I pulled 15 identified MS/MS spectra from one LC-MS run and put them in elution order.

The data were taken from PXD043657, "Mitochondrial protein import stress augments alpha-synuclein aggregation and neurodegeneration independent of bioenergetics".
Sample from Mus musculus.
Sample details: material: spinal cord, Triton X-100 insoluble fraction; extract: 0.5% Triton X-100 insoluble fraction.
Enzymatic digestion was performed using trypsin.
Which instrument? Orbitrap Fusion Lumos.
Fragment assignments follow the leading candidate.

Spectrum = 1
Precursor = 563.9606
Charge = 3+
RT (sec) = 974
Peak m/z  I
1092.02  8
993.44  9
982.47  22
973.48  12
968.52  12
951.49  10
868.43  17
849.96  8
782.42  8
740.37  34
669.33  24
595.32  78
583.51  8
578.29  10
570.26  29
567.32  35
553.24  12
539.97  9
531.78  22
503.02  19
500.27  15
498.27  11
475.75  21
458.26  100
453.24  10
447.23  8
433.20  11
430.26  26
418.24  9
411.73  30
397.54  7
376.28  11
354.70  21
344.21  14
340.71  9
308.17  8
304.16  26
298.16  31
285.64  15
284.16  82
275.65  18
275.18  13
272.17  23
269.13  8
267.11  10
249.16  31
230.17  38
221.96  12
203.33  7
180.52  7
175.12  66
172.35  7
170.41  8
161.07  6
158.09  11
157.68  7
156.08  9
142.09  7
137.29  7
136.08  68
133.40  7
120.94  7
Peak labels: 458.26 -> b2, 595.32 -> b3, 175.12 -> y1, 230.17 -> whole tag, 567.32 -> a3, 740.37 -> y6, 298.16 -> b3^2, 411.73 -> b5^2, 570.26 -> y4, 304.16 -> y2, 430.26 -> a2, 669.33 -> y5, 982.47 -> y8, 354.70 -> b4^2, 475.75 -> b6^2, 868.43 -> y7, 285.64 -> y4^2, 344.21 -> b1, 553.24 -> y4-NH3, 158.09 -> y1-NH3, 433.20 -> y3, 267.11 -> internal-HE, 578.29 -> b3-NH3, 308.17 -> internal-AVH
Possible identities:
* (+229.16)-NNHLNQAVHEER | confident
Monoisotopic mass: 1688.8546 Da | Precursor error: +3.2 ppm | Intensity explained: 56% | Neutral mass: 1688.860 Da

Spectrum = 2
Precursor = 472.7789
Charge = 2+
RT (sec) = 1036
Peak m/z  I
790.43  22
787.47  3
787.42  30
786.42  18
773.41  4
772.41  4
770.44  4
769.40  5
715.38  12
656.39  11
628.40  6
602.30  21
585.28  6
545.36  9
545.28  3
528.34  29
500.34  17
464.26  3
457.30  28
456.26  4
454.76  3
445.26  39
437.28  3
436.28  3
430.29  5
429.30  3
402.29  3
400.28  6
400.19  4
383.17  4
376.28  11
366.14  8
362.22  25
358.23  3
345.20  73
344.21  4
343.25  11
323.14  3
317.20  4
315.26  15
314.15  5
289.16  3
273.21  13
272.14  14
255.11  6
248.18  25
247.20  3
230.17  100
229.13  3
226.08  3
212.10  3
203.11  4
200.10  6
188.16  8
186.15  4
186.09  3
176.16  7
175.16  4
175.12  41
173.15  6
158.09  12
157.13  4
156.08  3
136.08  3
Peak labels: 230.17 -> whole tag, 175.12 -> y1, 528.34 -> b4, 457.30 -> b3, 602.30 -> y6, 500.34 -> a4, 315.26 -> a1, 272.14 -> y2-NH3, 158.09 -> y1-NH3, 656.39 -> b5, 343.25 -> b1, 585.28 -> y6-NH3, 400.28 -> b2, 628.40 -> a5, 314.15 -> internal-AQN, 400.19 -> y3-NH3, 770.44 -> b6, 186.09 -> internal-GGA, 289.16 -> y2, 429.30 -> a3, 464.26 -> precursor-NH3^2, 545.28 -> y5
Possible identities:
* (+229.16)-IGGAQNR | confident
Monoisotopic mass: 943.5402 Da | Precursor error: +3.2 ppm | Intensity explained: 46% | Neutral mass: 943.543 Da

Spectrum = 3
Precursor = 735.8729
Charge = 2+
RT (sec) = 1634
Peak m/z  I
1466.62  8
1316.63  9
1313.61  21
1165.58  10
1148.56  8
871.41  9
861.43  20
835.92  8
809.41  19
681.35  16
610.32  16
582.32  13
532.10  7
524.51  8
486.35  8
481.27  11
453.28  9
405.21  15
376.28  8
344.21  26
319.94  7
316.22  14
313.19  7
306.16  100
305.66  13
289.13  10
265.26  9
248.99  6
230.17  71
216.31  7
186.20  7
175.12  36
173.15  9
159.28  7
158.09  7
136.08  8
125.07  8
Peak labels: 306.16 -> y2, 230.17 -> whole tag, 175.12 -> y1, 344.21 -> b1, 861.43 -> y7, 809.41 -> b5, 681.35 -> b4, 610.32 -> b3, 405.21 -> b5^2, 316.22 -> a1, 582.32 -> a3, 481.27 -> b2, 1165.58 -> b8, 289.13 -> y2-NH3, 453.28 -> a2, 1148.56 -> b8-NH3, 313.19 -> internal-AQI, 158.09 -> y1-NH3
Possible identities:
* (+229.16)-NHEAQIQDMR | confident
Monoisotopic mass: 1469.7248 Da | Precursor error: +4.4 ppm | Intensity explained: 71% | Neutral mass: 1469.731 Da

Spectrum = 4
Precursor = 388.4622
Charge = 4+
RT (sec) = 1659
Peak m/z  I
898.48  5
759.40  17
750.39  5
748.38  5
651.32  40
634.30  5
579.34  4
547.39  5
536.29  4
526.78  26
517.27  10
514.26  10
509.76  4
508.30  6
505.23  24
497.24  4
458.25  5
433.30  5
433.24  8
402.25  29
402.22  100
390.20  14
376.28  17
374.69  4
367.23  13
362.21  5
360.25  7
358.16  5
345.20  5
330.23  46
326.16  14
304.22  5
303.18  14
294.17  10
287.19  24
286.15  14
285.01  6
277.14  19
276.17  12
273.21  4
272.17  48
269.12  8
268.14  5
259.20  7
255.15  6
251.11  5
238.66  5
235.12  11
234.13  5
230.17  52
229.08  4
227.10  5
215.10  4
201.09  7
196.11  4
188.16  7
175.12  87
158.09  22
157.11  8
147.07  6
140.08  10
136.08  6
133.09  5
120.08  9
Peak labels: 402.22 -> b2, 175.12 -> y1, 230.17 -> whole tag, 402.25 -> y3, 526.78 -> y8^2, 287.19 -> b1, 158.09 -> y1-NH3, 759.40 -> y6, 286.15 -> y2-NH3, 303.18 -> y2, 235.12 -> internal-PH, 294.17 -> internal-HR, 514.26 -> internal-RLED, 517.27 -> y4, 157.11 -> y1-H2O, 259.20 -> a1, 458.25 -> y7^2, 358.16 -> internal-LED, 898.48 -> y7-NH3, 748.38 -> internal-PHRLED, 536.29 -> internal-HRLE, 215.10 -> internal-DV
Possible identities:
* (+229.16)-GDPHRLEDVQR | confident
Monoisotopic mass: 1549.8164 Da | Precursor error: +2.1 ppm | Intensity explained: 52% | Neutral mass: 1549.820 Da

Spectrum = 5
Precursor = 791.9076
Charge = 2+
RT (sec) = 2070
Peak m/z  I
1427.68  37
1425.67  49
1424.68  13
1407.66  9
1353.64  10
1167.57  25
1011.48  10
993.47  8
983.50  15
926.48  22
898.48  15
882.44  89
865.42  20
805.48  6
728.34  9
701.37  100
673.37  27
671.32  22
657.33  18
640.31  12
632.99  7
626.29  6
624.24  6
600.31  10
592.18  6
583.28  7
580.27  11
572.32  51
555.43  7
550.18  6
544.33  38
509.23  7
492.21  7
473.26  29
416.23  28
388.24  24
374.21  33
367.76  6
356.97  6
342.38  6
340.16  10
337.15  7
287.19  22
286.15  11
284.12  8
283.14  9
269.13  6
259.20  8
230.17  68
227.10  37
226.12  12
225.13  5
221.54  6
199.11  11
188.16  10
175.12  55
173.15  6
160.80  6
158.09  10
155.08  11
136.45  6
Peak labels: 701.37 -> b5, 882.44 -> y8, 230.17 -> whole tag, 175.12 -> y1, 572.32 -> b4, 544.33 -> a4, 227.10 -> internal-EP, 374.21 -> y3, 473.26 -> b3, 416.23 -> b2, 673.37 -> a5, 1167.57 -> y11, 388.24 -> a2, 287.19 -> b1, 926.48 -> b7, 865.42 -> y8-NH3, 657.33 -> y6, 898.48 -> a7, 983.50 -> b8, 226.12 -> internal-PQ, 640.31 -> y6-NH3, 155.08 -> internal-GP, 286.15 -> y2-NH3, 199.11 -> internal-EP-CO, 580.27 -> internal-PQGPEA, 1011.48 -> y9, 158.09 -> y1-NH3, 600.31 -> y5, 283.14 -> internal-PQG, 284.12 -> internal-GPE, 993.47 -> y9-H2O, 259.20 -> a1, 509.23 -> internal-PQGPE, 583.28 -> y5-NH3
Possible identities:
* (+229.16)-GEGVEPQGPEAQR | confident
Monoisotopic mass: 1581.7950 Da | Precursor error: +3.6 ppm | Intensity explained: 75% | Neutral mass: 1581.801 Da

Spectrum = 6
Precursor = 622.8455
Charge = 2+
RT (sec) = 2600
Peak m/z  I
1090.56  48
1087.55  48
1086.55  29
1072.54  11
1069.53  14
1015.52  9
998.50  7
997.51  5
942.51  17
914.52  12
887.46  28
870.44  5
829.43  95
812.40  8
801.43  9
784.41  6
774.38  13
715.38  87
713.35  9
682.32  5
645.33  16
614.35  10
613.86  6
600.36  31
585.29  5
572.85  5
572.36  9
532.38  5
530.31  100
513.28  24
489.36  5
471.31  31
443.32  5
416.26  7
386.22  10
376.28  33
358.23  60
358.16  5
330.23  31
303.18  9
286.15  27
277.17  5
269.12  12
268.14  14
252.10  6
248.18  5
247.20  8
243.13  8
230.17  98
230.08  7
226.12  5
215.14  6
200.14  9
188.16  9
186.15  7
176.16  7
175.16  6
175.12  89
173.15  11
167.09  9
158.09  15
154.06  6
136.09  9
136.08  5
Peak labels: 530.31 -> y4, 230.17 -> whole tag, 829.43 -> b5, 175.12 -> y1, 715.38 -> b4, 358.23 -> b1, 600.36 -> b3, 330.23 -> a1, 471.31 -> b2, 887.46 -> y7, 286.15 -> y2-NH3, 513.28 -> y4-NH3, 942.51 -> b6, 645.33 -> y5, 158.09 -> y1-NH3, 774.38 -> y6, 914.52 -> a6, 801.43 -> a5, 572.36 -> a3, 303.18 -> y2, 812.40 -> b5-NH3, 243.13 -> internal-LE, 230.08 -> internal-DN, 416.26 -> y3, 215.14 -> internal-LE-CO, 358.16 -> internal-LED, 870.44 -> y7-NH3, 443.32 -> a2
Possible identities:
* (+229.16)-QLEDNIQR | confident
Monoisotopic mass: 1243.6724 Da | Precursor error: +3.3 ppm | Intensity explained: 68% | Neutral mass: 1243.676 Da

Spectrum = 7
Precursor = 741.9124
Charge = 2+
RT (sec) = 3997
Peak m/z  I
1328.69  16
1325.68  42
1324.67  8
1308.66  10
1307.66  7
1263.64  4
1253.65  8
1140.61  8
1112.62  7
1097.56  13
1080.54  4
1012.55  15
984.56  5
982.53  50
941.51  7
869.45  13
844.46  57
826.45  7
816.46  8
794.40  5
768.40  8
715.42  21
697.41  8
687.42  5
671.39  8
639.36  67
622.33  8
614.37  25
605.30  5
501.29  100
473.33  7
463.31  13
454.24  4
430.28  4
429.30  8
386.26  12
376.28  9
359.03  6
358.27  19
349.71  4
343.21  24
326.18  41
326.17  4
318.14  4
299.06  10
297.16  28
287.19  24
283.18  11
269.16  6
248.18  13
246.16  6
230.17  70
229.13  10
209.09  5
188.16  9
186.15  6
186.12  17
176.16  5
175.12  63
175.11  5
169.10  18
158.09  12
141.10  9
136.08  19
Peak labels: 501.29 -> b3, 230.17 -> whole tag, 639.36 -> y6, 175.12 -> y1, 844.46 -> b6, 982.53 -> y9, 326.18 -> y3-NH3, 297.16 -> internal-PAQ, 614.37 -> b4, 287.19 -> b1, 343.21 -> y3, 715.42 -> b5, 358.27 -> a2, 169.10 -> internal-PA, 1012.55 -> b8, 869.45 -> y8, 1097.56 -> y10, 386.26 -> b2, 158.09 -> y1-NH3, 229.13 -> y2-NH3, 141.10 -> internal-PA-CO, 768.40 -> y7, 697.41 -> b5-H2O, 816.46 -> a6, 1140.61 -> b9, 622.33 -> y6-NH3, 941.51 -> b7, 826.45 -> b6-H2O, 1112.62 -> a9, 246.16 -> y2, 687.42 -> a5, 984.56 -> a8, 454.24 -> y4-NH3, 1080.54 -> y10-NH3
Possible identities:
* (+229.16)-GVDLTEPAQPAR | confident
Monoisotopic mass: 1481.8041 Da | Precursor error: +4.1 ppm | Intensity explained: 74% | Neutral mass: 1481.810 Da

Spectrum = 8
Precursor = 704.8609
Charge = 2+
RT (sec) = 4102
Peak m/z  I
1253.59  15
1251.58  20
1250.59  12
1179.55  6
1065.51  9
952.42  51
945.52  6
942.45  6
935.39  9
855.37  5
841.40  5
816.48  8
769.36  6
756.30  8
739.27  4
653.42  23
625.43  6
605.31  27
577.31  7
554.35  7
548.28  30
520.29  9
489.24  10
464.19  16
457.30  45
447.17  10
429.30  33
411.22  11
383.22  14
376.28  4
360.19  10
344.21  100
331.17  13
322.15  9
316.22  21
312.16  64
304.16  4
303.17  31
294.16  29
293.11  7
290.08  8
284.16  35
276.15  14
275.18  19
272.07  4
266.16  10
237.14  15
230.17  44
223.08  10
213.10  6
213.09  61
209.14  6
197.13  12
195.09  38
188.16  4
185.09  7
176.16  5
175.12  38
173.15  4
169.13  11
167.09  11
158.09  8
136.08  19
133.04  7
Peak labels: 344.21 -> b1, 952.42 -> y7, 457.30 -> b2, 230.17 -> whole tag, 175.12 -> y1, 429.30 -> a2, 653.42 -> b4, 316.22 -> a1, 136.08 -> Y immonium, 464.19 -> y3, 447.17 -> y3-NH3, 489.24 -> internal-PVYE, 360.19 -> internal-PVY, 1065.51 -> y8, 935.39 -> y7-NH3, 756.30 -> y5, 158.09 -> y1-NH3, 816.48 -> b5, 133.04 -> C(cam) immonium, 554.35 -> b3, 625.43 -> a4, 945.52 -> b6, 855.37 -> y6, 304.16 -> y2, 739.27 -> y5-NH3
Possible identities:
* (+229.16)-NIPVYEC(+57.02)ER | confident
Monoisotopic mass: 1407.7019 Da | Precursor error: +3.8 ppm | Intensity explained: 45% | Neutral mass: 1407.707 Da

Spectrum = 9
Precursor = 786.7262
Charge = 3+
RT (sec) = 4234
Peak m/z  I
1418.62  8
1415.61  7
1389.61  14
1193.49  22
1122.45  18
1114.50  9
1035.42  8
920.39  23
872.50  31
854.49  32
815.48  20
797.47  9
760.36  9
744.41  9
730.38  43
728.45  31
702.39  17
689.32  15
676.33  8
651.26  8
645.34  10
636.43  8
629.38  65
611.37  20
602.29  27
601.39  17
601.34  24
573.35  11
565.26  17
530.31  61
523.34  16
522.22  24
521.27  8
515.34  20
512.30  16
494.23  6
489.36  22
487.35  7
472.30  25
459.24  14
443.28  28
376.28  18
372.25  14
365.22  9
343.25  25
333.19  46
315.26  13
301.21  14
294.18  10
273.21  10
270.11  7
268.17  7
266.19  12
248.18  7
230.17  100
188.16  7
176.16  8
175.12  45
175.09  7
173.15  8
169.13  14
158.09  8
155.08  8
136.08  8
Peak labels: 230.17 -> whole tag, 629.38 -> b5, 530.31 -> b4, 333.19 -> y3, 175.12 -> y1, 854.49 -> b8-H2O, 872.50 -> b8, 728.45 -> b6, 443.28 -> b3, 602.29 -> y6, 920.39 -> y9, 1193.49 -> y12, 815.48 -> b7, 611.37 -> b5-H2O, 1122.45 -> y11, 601.39 -> a5, 512.30 -> b4-H2O, 689.32 -> y7, 1389.61 -> y14, 301.21 -> b1, 372.25 -> b2, 294.18 -> internal-PPV, 273.21 -> a1, 797.47 -> b7-H2O, 760.36 -> y8, 365.22 -> internal-PPVA, 155.08 -> internal-GP, 1035.42 -> y10, 158.09 -> y1-NH3, 268.17 -> internal-PVA, 270.11 -> internal-PGD
Possible identities:
* (+229.16)-AAASVVSGPPVASDC(+57.02)ASPGDSAR | confident
Monoisotopic mass: 2357.1484 Da | Precursor error: +3.5 ppm | Intensity explained: 62% | Neutral mass: 2357.157 Da

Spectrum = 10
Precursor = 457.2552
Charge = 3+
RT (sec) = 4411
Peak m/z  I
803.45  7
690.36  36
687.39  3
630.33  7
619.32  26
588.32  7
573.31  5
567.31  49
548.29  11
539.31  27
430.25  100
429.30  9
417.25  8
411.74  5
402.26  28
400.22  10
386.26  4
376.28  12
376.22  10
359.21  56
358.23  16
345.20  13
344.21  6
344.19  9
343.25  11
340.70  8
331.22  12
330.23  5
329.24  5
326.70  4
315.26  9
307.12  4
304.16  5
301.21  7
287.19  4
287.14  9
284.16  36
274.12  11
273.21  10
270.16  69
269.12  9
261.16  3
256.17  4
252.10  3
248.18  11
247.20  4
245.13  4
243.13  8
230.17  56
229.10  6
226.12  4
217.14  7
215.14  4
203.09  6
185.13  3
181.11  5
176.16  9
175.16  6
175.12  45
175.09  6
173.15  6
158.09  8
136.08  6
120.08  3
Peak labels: 430.25 -> b2, 359.21 -> b1, 230.17 -> whole tag, 567.31 -> b3, 175.12 -> y1, 690.36 -> y6, 284.16 -> b3^2, 402.26 -> a2, 539.31 -> a3, 619.32 -> y5, 331.22 -> a1, 274.12 -> internal-AAM, 548.29 -> y4, 376.22 -> b5^2, 400.22 -> y3-NH3, 287.14 -> y2-NH3, 243.13 -> internal-LE, 417.25 -> y3, 158.09 -> y1-NH3, 340.70 -> b4^2, 803.45 -> y7, 217.14 -> internal-ML-CO, 203.09 -> internal-AM, 175.09 -> internal-AM-CO, 304.16 -> y2, 411.74 -> b6^2, 256.17 -> internal-LAA, 245.13 -> internal-ML, 215.14 -> internal-LE-CO, 185.13 -> internal-LA
Possible identities:
* (+229.16)-EAHLAAMLER | confident
Monoisotopic mass: 1368.7387 Da | Precursor error: +3.7 ppm | Intensity explained: 67% | Neutral mass: 1368.744 Da

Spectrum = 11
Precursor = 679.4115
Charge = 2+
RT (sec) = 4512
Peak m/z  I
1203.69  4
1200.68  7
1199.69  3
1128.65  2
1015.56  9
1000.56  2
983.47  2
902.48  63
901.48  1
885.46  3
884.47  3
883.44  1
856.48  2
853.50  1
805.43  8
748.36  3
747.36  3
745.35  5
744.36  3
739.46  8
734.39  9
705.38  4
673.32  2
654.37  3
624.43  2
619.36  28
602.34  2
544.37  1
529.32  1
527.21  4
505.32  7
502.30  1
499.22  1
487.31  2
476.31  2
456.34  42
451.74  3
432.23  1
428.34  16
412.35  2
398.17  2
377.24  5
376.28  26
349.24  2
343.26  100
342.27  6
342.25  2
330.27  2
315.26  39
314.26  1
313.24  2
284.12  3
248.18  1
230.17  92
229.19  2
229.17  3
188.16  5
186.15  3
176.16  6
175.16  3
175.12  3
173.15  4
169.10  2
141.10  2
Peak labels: 343.26 -> b1, 230.17 -> whole tag, 902.48 -> y6, 456.34 -> b2, 315.26 -> a1, 619.36 -> y3, 376.28 -> y1, 428.34 -> a2, 1015.56 -> y7, 734.39 -> y4, 805.43 -> y5, 739.46 -> b5, 505.32 -> y2, 527.21 -> internal-PADNE, 885.46 -> y6-NH3, 884.47 -> y6-H2O, 451.74 -> y6^2, 284.12 -> internal-PAD, 398.17 -> internal-PADN, 602.34 -> y3-NH3, 169.10 -> internal-PA, 141.10 -> internal-PA-CO, 624.43 -> b4, 487.31 -> y2-H2O, 853.50 -> b6
Possible identities:
* (+229.16)-LIPADNEK(+229.16) | confident
Monoisotopic mass: 1356.8019 Da | Precursor error: +4.8 ppm | Intensity explained: 81% | Neutral mass: 1356.808 Da

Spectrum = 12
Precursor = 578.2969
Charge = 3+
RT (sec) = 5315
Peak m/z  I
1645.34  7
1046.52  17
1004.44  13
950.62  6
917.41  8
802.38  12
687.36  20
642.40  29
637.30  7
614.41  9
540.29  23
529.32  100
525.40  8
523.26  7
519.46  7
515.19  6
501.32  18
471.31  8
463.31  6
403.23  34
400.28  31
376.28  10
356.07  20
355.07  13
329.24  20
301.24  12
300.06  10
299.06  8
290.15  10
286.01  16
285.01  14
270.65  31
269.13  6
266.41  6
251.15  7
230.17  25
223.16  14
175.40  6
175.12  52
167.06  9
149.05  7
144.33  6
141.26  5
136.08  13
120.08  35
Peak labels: 529.32 -> b3, 175.12 -> y1, 120.08 -> F immonium, 403.23 -> y3, 400.28 -> b2, 270.65 -> y4^2, 642.40 -> b4, 230.17 -> whole tag, 540.29 -> y4, 687.36 -> y5, 329.24 -> b1, 501.32 -> a3, 1046.52 -> b8, 223.16 -> internal-HL-CO, 1004.44 -> y8, 301.24 -> a1, 802.38 -> y6, 290.15 -> y2, 614.41 -> a4, 917.41 -> y7, 523.26 -> y4-NH3, 251.15 -> internal-HL, 515.19 -> internal-DDFH
Possible identities:
* (+229.16)-VAELSSDDFHLDR | confident
Monoisotopic mass: 1731.8631 Da | Precursor error: +3.3 ppm | Intensity explained: 73% | Neutral mass: 1731.869 Da

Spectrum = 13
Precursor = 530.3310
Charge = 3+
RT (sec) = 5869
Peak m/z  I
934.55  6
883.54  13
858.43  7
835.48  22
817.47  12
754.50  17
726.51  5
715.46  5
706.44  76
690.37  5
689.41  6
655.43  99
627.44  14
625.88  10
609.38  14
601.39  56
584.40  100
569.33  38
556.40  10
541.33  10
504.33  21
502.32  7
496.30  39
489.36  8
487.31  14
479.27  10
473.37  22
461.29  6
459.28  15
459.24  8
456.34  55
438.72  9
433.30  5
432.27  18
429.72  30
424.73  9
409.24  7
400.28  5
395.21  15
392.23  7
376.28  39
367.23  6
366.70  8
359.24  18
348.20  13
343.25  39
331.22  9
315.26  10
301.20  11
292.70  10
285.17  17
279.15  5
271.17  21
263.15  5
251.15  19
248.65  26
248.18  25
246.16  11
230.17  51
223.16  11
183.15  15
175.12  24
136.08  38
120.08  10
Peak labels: 584.40 -> b3, 655.43 -> b4, 706.44 -> y6, 456.34 -> b2, 230.17 -> whole tag, 496.30 -> y4, 343.25 -> b1, 248.65 -> y4^2, 175.12 -> y1, 835.48 -> y7, 251.15 -> internal-IH, 359.24 -> y3, 754.50 -> b5, 609.38 -> y5, 627.44 -> a4, 348.20 -> internal-PIH, 883.54 -> b6, 817.47 -> y7-H2O, 223.16 -> internal-IH-CO, 246.16 -> y2, 315.26 -> a1, 556.40 -> a3, 479.27 -> y4-NH3, 409.24 -> y7-H2O^2, 689.41 -> y6-NH3, 934.55 -> y8, 461.29 -> internal-PIHL, 726.51 -> a5
Possible identities:
* (+229.16)-LLQAVEPIHLAR | confident
Monoisotopic mass: 1587.9664 Da | Precursor error: +3.0 ppm | Intensity explained: 58% | Neutral mass: 1587.971 Da

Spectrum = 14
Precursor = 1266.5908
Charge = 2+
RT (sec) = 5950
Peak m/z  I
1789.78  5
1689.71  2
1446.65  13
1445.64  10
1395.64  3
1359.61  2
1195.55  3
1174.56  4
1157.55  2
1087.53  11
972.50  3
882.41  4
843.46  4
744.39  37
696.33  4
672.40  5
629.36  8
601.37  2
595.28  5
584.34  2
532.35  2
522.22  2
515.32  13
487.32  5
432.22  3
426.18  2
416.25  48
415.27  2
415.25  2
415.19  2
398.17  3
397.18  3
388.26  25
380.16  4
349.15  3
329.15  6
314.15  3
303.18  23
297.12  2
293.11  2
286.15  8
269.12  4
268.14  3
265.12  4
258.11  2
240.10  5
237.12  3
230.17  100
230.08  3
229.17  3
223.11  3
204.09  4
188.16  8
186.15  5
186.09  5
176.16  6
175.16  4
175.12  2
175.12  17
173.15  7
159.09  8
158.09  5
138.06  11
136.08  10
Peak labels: 230.17 -> whole tag, 416.25 -> b1, 744.39 -> b4, 388.26 -> a1, 303.18 -> y2, 175.12 -> y1, 515.32 -> b2, 1446.65 -> y11 iso1, 1087.53 -> b7, 136.08 -> Y immonium, 1445.64 -> y11, 286.15 -> y2-NH3, 159.09 -> W immonium, 629.36 -> b3, 329.15 -> internal-VND, 487.32 -> a2, 240.10 -> internal-EQ-H2O, 158.09 -> y1-NH3, 595.28 -> y4, 186.09 -> internal-GQ, 843.46 -> b5, 696.33 -> y5, 1174.56 -> b8, 265.12 -> internal-TY, 882.41 -> y6, 1195.55 -> y9, 314.15 -> internal-GQQ, 972.50 -> b6, 237.12 -> internal-TY-CO, 230.08 -> internal-ND, 432.22 -> y3, 349.15 -> internal-YGQ, 293.11 -> internal-YE, 601.37 -> a3, 1689.71 -> y13, 415.19 -> y3-NH3, 522.22 -> internal-TYEQ, 258.11 -> internal-EQ
Possible identities:
* (+229.16)-WVNDVEDSYGQQWTYEQR | confident
Monoisotopic mass: 2531.1556 Da | Precursor error: +4.5 ppm | Intensity explained: 81% | Neutral mass: 2531.167 Da

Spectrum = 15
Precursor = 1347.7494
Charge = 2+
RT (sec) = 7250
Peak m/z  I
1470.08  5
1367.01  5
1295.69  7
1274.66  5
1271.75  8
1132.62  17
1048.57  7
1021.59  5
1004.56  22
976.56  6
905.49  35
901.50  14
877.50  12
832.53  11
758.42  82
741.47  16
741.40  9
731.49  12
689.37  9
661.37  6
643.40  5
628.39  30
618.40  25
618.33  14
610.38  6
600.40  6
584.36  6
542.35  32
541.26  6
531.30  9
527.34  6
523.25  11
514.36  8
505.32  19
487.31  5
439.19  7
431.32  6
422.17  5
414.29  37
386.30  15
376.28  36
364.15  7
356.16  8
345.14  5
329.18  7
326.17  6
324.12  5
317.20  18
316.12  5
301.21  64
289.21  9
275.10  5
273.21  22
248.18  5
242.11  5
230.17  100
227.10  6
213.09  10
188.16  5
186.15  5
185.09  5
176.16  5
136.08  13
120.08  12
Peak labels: 230.17 -> whole tag, 758.42 -> b5, 301.21 -> b1, 414.29 -> b2, 376.28 -> y1, 905.49 -> b6, 542.35 -> b3, 618.40 -> y3, 273.21 -> a1, 1004.56 -> b7, 505.32 -> y2, 1132.62 -> b8, 386.30 -> a2, 136.08 -> Y immonium, 731.49 -> y4, 877.50 -> a6, 120.08 -> F immonium, 832.53 -> y5, 213.09 -> internal-PD, 741.40 -> b5-NH3, 514.36 -> a3, 1271.75 -> y9, 329.18 -> internal-LNT, 1295.69 -> b9, 364.15 -> internal-TDF, 600.40 -> y3-H2O, 541.26 -> internal-PDLNT, 326.17 -> internal-PDL, 976.56 -> a7, 487.31 -> y2-H2O, 345.14 -> internal-QTD, 185.09 -> internal-PD-CO, 643.40 -> b4
Possible identities:
* (+229.16)-AIQTDFVQYQPDLNTILEK(+229.16) | confident
Monoisotopic mass: 2693.4682 Da | Precursor error: +6.0 ppm | Intensity explained: 73% | Neutral mass: 2693.484 Da